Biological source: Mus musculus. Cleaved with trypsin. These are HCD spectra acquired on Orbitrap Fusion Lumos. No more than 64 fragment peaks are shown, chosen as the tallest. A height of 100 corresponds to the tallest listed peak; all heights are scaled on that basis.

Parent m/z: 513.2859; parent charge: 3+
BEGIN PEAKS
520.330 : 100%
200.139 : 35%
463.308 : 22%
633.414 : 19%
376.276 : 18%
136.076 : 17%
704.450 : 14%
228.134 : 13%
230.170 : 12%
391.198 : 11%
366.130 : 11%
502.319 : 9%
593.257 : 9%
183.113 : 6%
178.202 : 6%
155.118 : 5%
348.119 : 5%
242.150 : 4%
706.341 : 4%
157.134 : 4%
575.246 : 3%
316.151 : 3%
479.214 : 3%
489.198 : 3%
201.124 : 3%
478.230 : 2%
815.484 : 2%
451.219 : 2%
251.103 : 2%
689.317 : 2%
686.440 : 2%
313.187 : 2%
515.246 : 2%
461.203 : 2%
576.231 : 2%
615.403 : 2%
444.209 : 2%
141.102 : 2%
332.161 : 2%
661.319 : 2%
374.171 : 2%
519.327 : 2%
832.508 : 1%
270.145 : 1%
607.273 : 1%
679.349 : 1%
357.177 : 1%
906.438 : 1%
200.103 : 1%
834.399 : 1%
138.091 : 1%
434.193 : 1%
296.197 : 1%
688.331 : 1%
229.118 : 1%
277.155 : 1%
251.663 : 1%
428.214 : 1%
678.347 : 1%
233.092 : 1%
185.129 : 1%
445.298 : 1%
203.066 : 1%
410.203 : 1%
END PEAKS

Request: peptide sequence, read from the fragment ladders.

At charge 3+, a precursor m/z of 513.2859 gives a neutral mass of 1536.836 Da.

The y ions, taken from the C-terminus, build up from water plus a proton (19.018):
y1 376.276: +357.258 = K(+229.16)
y2 463.308: +87.032 = S
y3 520.330: +57.022 = G
y4 633.414: +113.084 = L/I
y5 704.450: +71.036 = A
y6 832.508: +128.058 = Q
MH+ exceeds the last y ion by 705.34, corresponding to an open gap

Series: b; read from: N-terminus; start: a proton (1.007):
b2 228.134: +227.127 = a gap (could be A + R, or L/I + N, or Q + V, in either order)
b3 391.198: +163.064 = Y
b4 478.230: +87.032 = S
b5 593.257: +115.027 = D
b6 706.341: +113.084 = L/I
b7 834.399: +128.058 = Q

Partial sequence: [gap 227.127]YSDLQALGSK(tmt). L = Leu or Ile.

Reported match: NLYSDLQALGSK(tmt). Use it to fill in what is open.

227.127 Da is NL, whose residues add up to 227.127.
Its calculated mass is 1536.835 Da, and the precursor gives 1536.836.

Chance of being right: 99%
Ion assignments: 520.330 y3 | 200.139 a2 | 463.308 y2 | 633.414 y4 | 376.276 y1 | 136.076 immonium Y | 704.450 y5 | 228.134 b2 | 230.170 cleaved tag | 391.198 b3 | 366.130 internal YSD | 502.319 y3-H2O | 593.257 b5 | 348.119 internal YSD-H2O | 242.150 internal LQ | 706.341 b6 | 157.134 internal AL-CO | 575.246 b5-H2O | 316.151 internal SDL | 479.214 internal LYSD | 201.124 internal DL-CO | 478.230 b4 | 815.484 y6-NH3 | 251.103 internal YS | 689.317 b6-NH3 | 686.440 y5-H2O | 313.187 internal LQA | 461.203 b4-NH3 | 576.231 b5-NH3 | 615.403 y4-H2O | 444.209 internal SDLQ | 374.171 b3-NH3 | 832.508 y6 | 357.177 internal DLQ | 200.103 internal QA | 834.399 b7 | 688.331 b6-H2O | 229.118 internal DL | 277.155 internal LY | 251.663 y3-H2O++ | 428.214 internal DLQA | 678.347 a6 | 233.092 internal YS-H2O | 185.129 internal AL | 445.298 y2-H2O | 203.066 internal SD